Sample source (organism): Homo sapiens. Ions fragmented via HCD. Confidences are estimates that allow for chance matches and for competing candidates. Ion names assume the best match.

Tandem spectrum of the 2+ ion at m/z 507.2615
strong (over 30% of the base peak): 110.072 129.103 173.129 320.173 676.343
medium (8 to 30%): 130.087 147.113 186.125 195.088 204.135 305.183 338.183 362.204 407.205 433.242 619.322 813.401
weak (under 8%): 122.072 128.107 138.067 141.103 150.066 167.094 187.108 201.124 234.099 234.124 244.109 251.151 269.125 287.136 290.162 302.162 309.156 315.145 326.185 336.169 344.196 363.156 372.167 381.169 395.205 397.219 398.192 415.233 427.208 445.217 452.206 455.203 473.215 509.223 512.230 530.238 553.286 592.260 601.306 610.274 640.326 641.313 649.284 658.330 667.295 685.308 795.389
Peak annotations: 147.113 is y1; 204.135 is y2; 305.183 is y3; 362.204 is y4; 433.242 is y5; 619.322 is y6; 676.343 is y7; 813.401 is y8; 407.205 is y8^2; 201.124 is b2; 338.183 is b3; 395.205 is b4; 129.103 is y1-H2O; 130.087 is y1-NH3; 186.125 is y2-H2O; 187.108 is y2-NH3; 344.196 is y4-H2O; 415.233 is y5-H2O; 601.306 is y6-H2O; 658.330 is y7-H2O; 795.389 is y8-H2O; 320.173 is b3-H2O; 173.129 is a2; 167.094 is int HG-CO; 195.088 is int HG; 244.109 is int GW; 251.151 is int LH; 287.136 is int AGTG; 315.145 is int GWA; 372.167 is int GWAG; 381.169 is int HGW; 452.206 is int HGWA; 110.072 is H immonium
Best hit: SLHGWAGTGK - 99%
PTMs: none
Error: -0.6 ppm
Source protein: Torsin-1B (TOR1B, O14657)
Location: 106-115
Neutral mass: 1012.508 Da
Residues the ladder does not order: S1-L2